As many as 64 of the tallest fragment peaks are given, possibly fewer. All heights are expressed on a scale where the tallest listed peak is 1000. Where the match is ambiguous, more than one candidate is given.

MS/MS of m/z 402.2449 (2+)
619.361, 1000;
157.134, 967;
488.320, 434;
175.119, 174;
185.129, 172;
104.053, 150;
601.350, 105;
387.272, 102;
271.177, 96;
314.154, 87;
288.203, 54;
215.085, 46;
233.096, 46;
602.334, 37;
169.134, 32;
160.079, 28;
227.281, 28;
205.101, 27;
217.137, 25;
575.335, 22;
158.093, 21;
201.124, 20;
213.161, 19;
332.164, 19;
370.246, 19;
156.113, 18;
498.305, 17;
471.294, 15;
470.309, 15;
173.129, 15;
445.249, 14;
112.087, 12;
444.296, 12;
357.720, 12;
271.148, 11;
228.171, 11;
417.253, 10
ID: AIMTVLR (confidence 0.99)
Mods: none; Calculated mass: 802.4735 Da; Neutral mass: 802.475 Da
Peak annotations: imm(M) 104.05, imm(R-NH3) 112.09, a2 157.13, y1-NH3 158.09, internal TV-CO 173.13, y1 175.12, b2 185.13, internal TV 201.12, internal MT-CO 205.10, internal VL 213.16, internal MT-H2O 215.09, internal MT 233.10, y2-NH3 271.18, y2 288.20, internal MTV-H2O 314.15, internal MTV 332.16, y6-H2O++ 357.72, y3-NH3 370.25, y3 387.27, internal IMTV 445.25, y4-H2O 470.31, y4-NH3 471.29, y4 488.32, y5-H2O 601.35, y5-NH3 602.33, y5 619.36

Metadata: Proteolysis was carried out with trypsin. Fragmentation technique: HCD.